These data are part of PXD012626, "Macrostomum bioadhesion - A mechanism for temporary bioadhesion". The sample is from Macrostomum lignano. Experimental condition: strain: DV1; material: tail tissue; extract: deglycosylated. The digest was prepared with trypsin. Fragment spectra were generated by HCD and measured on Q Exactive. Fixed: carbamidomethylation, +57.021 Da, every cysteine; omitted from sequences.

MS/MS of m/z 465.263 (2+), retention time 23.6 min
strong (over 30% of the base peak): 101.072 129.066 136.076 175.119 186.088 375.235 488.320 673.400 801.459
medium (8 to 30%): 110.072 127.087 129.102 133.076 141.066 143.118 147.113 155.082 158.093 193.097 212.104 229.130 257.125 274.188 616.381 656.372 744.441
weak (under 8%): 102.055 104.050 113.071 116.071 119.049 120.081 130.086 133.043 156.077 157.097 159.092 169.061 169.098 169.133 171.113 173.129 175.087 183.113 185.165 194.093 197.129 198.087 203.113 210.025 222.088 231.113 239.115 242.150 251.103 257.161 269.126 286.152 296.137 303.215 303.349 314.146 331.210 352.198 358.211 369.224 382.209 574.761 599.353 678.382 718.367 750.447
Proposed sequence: GAGAGQLTVR (99%)
Modified residues: none | Theoretical neutral mass: 928.5090 Da | Backbone bonds with an ion: 8 of 9 | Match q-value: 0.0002 | Observed mass: 928.511 Da
Interpreted peaks:
mz,ion
101.072,a2
129.066,b2
158.093,a3
175.119,y1
186.088,b3
229.130,a4
239.115,b4-18
242.150,int(QL)
257.125,b4
257.161,y2-17
274.188,y2
286.152,a5
296.137,b5-18
314.146,b5
358.211,y3-17
375.235,y3
488.320,y4
599.353,y5-17
616.381,y5
656.372,y6-17
673.400,y6
744.441,y7
801.459,y8